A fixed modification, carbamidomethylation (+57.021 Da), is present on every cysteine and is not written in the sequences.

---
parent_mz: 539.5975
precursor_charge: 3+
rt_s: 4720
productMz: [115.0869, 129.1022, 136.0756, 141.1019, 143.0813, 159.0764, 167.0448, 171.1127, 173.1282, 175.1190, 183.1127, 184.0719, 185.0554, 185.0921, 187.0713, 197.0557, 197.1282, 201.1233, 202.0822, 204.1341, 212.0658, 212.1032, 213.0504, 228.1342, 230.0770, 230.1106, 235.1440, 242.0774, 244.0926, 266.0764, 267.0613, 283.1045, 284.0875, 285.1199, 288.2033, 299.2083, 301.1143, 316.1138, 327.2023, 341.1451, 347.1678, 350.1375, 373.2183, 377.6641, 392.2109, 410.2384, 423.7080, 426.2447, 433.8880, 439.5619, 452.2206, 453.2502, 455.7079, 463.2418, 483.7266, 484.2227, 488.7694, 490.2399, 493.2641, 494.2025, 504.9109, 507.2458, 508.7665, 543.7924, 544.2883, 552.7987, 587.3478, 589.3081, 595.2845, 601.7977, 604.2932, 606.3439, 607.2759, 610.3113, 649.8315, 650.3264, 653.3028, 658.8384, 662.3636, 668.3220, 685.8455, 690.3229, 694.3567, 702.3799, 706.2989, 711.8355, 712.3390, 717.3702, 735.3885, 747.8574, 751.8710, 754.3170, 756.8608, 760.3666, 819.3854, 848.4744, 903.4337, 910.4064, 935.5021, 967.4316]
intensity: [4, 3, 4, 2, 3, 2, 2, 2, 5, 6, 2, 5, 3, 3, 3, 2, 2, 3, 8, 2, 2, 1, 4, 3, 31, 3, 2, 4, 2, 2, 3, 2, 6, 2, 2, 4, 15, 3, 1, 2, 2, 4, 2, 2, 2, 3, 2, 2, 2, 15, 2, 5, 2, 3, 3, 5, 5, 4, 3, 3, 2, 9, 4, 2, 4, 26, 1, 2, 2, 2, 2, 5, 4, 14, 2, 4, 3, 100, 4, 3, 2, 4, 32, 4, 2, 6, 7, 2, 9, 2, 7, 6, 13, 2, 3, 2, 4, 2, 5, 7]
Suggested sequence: NDAPDQASRPYGLGR [99%]
Chemical formula: C67H105N23O24
Theoretical neutral mass: 1615.7703 Da
Precursor mass error: +0.2 ppm
Share of listed intensity explained: 59%
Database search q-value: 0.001
Observed mass: 1615.771 Da
Peak identities:
m/z 136.0756: immonium Y
m/z 159.0764: internal AS
m/z 171.1127: internal GL
m/z 175.1190: y1
m/z 187.0713: internal DA
m/z 202.0822: a2
m/z 212.0658: b2-H2O
m/z 213.0504: b2-NH3
m/z 228.1342: internal GLG
m/z 230.0770: b2
m/z 244.0926: internal DQ
m/z 283.1045: b3-H2O
m/z 284.0875: b3-NH3
m/z 301.1143: b3
m/z 341.1451: internal PDQ
m/z 439.5619: y12³⁺
m/z 453.2502: y8²⁺
m/z 463.2418: y13³⁺
m/z 488.7694: y9²⁺
m/z 543.7924: y10-H2O²⁺
m/z 544.2883: y10-NH3²⁺
m/z 552.7987: y10²⁺
m/z 601.7977: y11-NH3²⁺
m/z 610.3113: y11²⁺
m/z 649.8315: y12-H2O²⁺
m/z 650.3264: y12-NH3²⁺
m/z 658.8384: y12²⁺
m/z 662.3636: y6
m/z 685.8455: y13-NH3²⁺
m/z 694.3567: y13²⁺
m/z 751.8710: y14²⁺

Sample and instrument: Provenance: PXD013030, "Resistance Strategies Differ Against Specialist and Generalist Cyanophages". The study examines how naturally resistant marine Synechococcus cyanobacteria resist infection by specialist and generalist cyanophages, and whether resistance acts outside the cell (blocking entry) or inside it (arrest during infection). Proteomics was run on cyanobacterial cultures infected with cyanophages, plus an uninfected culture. Sample conditions: organism: Synechococcus; treatment: uninfected. The peptides come from proteins digested with trypsin. The instrument in this experiment was Q Exactive; ions were fragmented by HCD.